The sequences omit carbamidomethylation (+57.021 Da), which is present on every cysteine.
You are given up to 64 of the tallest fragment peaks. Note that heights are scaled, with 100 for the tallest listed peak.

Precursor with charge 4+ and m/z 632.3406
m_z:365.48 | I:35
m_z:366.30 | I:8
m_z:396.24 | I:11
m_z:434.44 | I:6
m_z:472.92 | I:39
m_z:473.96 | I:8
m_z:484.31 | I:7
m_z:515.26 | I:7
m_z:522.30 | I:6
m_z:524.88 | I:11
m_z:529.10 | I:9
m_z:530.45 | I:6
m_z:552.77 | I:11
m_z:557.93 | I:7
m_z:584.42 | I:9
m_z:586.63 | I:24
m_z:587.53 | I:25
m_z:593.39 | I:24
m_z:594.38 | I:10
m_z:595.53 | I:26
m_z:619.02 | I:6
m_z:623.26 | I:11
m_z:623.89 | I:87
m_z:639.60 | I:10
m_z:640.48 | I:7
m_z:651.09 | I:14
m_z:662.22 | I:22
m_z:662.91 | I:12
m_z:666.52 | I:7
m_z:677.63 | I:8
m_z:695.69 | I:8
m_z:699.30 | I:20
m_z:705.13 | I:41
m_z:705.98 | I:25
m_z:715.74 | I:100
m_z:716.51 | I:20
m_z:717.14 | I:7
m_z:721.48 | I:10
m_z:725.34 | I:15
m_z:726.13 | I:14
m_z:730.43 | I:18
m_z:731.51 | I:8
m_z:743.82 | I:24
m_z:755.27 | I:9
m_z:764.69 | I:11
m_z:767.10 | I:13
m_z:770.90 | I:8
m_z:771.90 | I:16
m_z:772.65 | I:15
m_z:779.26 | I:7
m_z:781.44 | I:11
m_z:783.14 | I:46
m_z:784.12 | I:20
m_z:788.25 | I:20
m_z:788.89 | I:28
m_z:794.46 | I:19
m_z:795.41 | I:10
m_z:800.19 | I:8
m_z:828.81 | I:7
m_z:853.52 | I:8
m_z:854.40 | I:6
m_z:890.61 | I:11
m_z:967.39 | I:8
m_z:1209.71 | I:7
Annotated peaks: y3 +FAK 365.48, y5 +LD 593.39, y6 +H 730.43, y8^2 +TL 472.92, y9^2 +D 530.45, y11^2 +KI 651.09, y11^3 434.44, y12^2 +E 715.74, y14^2 +IL 828.81, y18^3 705.13, y19^3 +D 743.82, y20^3 +L 781.44, b4-18 396.24, b8-18 853.52, b11-17 1209.71, b14-18^2 783.14, b21^3 or y21-18^3 794.46, y3 isotope 366.30, y5 isotope 594.38, y6 isotope 731.51
Match: QGLDEAEKILEKIDTLHLDFAK (prob. 99%)
Modified residues: none
Molecular formula: C113H184N28O37
Calculated monoisotopic mass: 2525.3377 Da
Precursor error: -1.7 ppm
Explained intensity: 41%
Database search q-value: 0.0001
Protein match: Alpha-actinin, sarcomeric (CGI_10003110, K1RH58)
Organism: Magallana gigas
Residues whose order the peaks leave open: Q1-G2, E5-K8, K12-I13, T15-L16, L18-D19, F20-K22

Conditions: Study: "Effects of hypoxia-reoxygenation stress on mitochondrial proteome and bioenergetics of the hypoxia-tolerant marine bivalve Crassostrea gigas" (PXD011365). The sample was sourced from Magallana gigas. Conditions of this sample: material: gill mitochondria; extract: phosphoprotein-enriched mitochondrial proteins. Protease: trypsin. Low-resolution MS/MS; allow 0.5 m/z on fragment masses.